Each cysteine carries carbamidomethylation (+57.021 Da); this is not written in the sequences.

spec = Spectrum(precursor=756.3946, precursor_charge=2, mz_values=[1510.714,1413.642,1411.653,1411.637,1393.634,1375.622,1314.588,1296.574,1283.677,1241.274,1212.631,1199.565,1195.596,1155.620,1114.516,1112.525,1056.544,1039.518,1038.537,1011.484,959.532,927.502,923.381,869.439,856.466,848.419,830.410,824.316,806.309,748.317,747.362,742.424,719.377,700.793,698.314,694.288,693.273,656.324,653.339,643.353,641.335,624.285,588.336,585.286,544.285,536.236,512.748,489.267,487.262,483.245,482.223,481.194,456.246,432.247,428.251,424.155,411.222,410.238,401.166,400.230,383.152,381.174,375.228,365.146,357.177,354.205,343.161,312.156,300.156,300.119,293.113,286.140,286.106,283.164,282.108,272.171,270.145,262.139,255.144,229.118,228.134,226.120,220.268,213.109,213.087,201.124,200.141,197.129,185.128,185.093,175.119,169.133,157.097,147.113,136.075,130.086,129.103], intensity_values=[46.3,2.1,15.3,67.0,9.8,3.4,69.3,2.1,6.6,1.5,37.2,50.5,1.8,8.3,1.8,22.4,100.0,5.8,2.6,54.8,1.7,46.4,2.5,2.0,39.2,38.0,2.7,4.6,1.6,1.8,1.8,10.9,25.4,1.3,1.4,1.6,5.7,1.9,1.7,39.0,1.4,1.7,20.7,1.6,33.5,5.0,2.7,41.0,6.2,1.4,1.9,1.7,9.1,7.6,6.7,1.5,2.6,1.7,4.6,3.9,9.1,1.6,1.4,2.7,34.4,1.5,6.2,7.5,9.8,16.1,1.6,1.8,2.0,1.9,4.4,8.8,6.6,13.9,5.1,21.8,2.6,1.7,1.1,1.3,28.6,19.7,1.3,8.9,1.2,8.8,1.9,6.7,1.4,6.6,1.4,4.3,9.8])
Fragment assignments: 175.119 is y1; 201.124 is a2; 228.134 is int(AGV); 229.118 is b2; 255.144 is y2-NH3; 272.171 is y2; 286.140 is int(GVE); 300.156 is b3; 357.177 is b4; 400.230 is y3; 428.251 is a5; 456.246 is b5; 487.262 is y4; 544.285 is y5; 585.286 is b6; 643.353 is y6; 656.324 is b7; 742.424 is y7; 856.466 is y8; 869.439 is b9; 927.502 is y9; 1038.537 is y10-H2O; 1039.518 is y10-NH3; 1056.544 is y10; 1155.620 is y11; 1195.596 is y12-NH3; 1212.631 is y12; 1283.677 is y13
Call: DLAGVEANVVGSQPR (firm)
Chemical formula: C63H106N20O23
Calculated monoisotopic mass: 1510.7740 Da
Precursor mass error: +0.4 ppm
Explained intensity: 40%
Backbone bonds with an ion: 13 of 14
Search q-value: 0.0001
Stretches of unproven order: D1-L2

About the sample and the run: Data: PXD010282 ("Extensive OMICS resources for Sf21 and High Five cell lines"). Species listed for the study: Spodoptera frugiperda and Trichoplusia ni. Conditions of this sample: strain: High Five; material: cells; extract: tryptic peptides, high pH reversed-phase prefractionated; method: MaxQuant Andromeda peak list, HCD FTMS. Digestion protease: trypsin. Charge deconvolution was applied to those fragments whose charge was readable.